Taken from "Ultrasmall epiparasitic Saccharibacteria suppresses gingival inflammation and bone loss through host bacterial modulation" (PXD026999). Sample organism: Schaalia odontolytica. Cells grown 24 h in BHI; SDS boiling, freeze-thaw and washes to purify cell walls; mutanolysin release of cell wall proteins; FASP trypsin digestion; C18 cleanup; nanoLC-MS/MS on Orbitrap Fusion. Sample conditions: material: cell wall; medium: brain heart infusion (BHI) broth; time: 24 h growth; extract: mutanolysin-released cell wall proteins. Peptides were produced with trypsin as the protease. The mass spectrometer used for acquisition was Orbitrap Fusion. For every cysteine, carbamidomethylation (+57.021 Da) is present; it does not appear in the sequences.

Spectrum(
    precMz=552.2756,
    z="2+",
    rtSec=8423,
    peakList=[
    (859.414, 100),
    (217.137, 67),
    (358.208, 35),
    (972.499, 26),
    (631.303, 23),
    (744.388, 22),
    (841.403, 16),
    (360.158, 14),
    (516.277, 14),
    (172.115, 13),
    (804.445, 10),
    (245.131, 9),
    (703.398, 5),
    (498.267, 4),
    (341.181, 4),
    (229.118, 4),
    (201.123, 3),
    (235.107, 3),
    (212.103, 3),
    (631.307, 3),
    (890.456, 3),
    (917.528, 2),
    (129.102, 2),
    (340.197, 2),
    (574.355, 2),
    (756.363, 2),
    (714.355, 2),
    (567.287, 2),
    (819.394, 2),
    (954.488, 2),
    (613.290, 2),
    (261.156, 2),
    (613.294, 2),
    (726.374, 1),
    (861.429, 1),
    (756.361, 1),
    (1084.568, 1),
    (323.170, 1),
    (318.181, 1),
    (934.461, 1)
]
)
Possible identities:
  MLDLDGTPNK (prob. 0.50)
  MIDLDGTPNK (prob. 0.50)
The I/L forms fit the peaks equally well.
Annotated peaks (first sequence):
261.156	y2
358.208	y3
516.277	y5
631.303	y6
744.388	y7
859.414	y8
972.499	y9
245.131	b2
360.158	b3
129.102	y1-H2O
340.197	y3-H2O
341.181	y3-NH3
498.267	y5-H2O
613.294	y6-H2O
726.374	y7-H2O
841.403	y8-H2O
954.488	y9-H2O
217.137	a2
201.123	internal-LD-CO
212.103	internal-PN
229.118	internal-LD